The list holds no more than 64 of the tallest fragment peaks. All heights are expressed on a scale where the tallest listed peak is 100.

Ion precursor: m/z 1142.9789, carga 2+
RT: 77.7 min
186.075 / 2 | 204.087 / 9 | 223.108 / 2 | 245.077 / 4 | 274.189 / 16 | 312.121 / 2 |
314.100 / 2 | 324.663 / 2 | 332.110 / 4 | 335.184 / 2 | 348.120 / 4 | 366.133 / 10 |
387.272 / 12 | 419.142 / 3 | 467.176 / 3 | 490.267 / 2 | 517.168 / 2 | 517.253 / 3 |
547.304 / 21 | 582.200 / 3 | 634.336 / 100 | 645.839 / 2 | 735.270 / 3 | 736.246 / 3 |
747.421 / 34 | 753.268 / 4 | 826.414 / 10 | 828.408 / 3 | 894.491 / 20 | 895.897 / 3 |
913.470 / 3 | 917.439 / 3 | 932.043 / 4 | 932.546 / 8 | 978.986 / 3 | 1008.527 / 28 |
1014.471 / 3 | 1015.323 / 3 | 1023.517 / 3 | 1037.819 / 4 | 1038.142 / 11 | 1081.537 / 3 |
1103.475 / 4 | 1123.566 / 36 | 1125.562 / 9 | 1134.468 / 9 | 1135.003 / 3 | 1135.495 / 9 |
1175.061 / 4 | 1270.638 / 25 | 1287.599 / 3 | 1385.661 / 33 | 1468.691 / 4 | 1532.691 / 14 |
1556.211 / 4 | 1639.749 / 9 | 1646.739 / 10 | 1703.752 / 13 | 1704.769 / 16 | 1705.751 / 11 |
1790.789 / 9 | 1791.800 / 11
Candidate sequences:
1. YSDESGNM[Oxidation]DFDNFISC[Carbamidomethyl]LVR [secure]
Monoisotopic mass: 2283.9412 Da
Mass error: +0.9 ppm
Explained intensity: 78%
Cleavages seen: 15 of 18
Source protein: Calpain small subunit 1 (CAPNS1, P04632)
Residues: 217-235
Precursor neutral mass: 2283.943 Da
Assignments:
186.075 / 2 "?" | 204.087 / 9 "?" | 223.108 / 2 "a2" | 245.077 / 4 "internal-DE" | 274.189 / 16 "y2" | 312.121 / 2 "?" |
314.100 / 2 "internal-SDE-H2O" | 324.663 / 2 "?" | 332.110 / 4 "internal-SDE" | 335.184 / 2 "?" | 348.120 / 4 "b3-H2O" | 366.133 / 10 "b3" |
387.272 / 12 "y3" | 419.142 / 3 "internal-SDES" | 467.176 / 3 "?" | 490.267 / 2 "?" | 517.168 / 2 "?" | 517.253 / 3 "?" |
547.304 / 21 "y4" | 582.200 / 3 "b5" | 634.336 / 100 "y5" | 645.839 / 2 "?" | 735.270 / 3 "b7-H2O" | 736.246 / 3 "b7-NH3" |
747.421 / 34 "y6" | 753.268 / 4 "b7" | 826.414 / 10 "?" | 828.408 / 3 "?" | 894.491 / 20 "y7" | 895.897 / 3 "y15 2+" |
913.470 / 3 "?" | 917.439 / 3 "?" | 932.043 / 4 "?" | 932.546 / 8 "?" | 978.986 / 3 "?" | 1008.527 / 28 "y8" |
1014.471 / 3 "?" | 1015.323 / 3 "b9" | 1023.517 / 3 "?" | 1037.819 / 4 "?" | 1038.142 / 11 "?" | 1081.537 / 3 "?" |
1103.475 / 4 "?" | 1123.566 / 36 "y9" | 1125.562 / 9 "?" | 1134.468 / 9 "precursor-NH3 2+" | 1135.003 / 3 "?" | 1135.495 / 9 "?" |
1175.061 / 4 "?" | 1270.638 / 25 "y10" | 1287.599 / 3 "?" | 1385.661 / 33 "y11" | 1468.691 / 4 "y12-CH4SO" | 1532.691 / 14 "y12" |
1556.211 / 4 "?" | 1639.749 / 9 "y14-CH4SO" | 1646.739 / 10 "y13" | 1703.752 / 13 "y14" | 1704.769 / 16 "y14 iso1" | 1705.751 / 11 "?" |
1790.789 / 9 "y15" | 1791.800 / 11 "y15 iso1"

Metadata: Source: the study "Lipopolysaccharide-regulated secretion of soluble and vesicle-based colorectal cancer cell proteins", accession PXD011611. The specimen is from Homo sapiens. The sample: health: colorectal cancer. Peptides were produced with trypsin as the protease. Recorded with HCD fragmentation (instrument: Q Exactive).